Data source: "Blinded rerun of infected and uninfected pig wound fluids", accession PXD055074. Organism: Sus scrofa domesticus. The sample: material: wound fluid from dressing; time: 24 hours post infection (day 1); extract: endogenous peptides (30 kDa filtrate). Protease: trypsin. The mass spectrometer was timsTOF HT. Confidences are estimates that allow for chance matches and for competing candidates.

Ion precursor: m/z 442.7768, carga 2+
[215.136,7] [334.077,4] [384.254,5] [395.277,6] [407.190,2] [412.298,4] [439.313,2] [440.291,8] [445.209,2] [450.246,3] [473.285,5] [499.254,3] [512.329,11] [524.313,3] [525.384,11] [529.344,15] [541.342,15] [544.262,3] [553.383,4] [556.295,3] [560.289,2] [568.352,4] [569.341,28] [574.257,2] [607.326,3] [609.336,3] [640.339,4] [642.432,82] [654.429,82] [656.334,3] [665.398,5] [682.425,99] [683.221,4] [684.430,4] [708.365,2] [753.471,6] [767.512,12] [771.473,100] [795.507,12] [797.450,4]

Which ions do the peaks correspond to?
529.344 (y5); 642.432 (y6); 771.473 (y7); 512.329 (b4); 569.341 (b5); 682.425 (b6); 795.507 (b7); 753.471 (y7-H2O); 665.398 (b6-NH3); 215.136 (a2); 541.342 (a5); 654.429 (a6); 767.512 (a7)

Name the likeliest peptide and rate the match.
IEIRGILA
How sure: 99%

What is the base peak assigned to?
m/z 771.473 = y7; the last 7 residues (EIRGILA), charge 1+.

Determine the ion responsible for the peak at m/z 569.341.
m/z 569.341 = b5; the first 5 residues (IEIRG), charge 1+.

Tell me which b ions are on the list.
b4, b5, b6 and b7.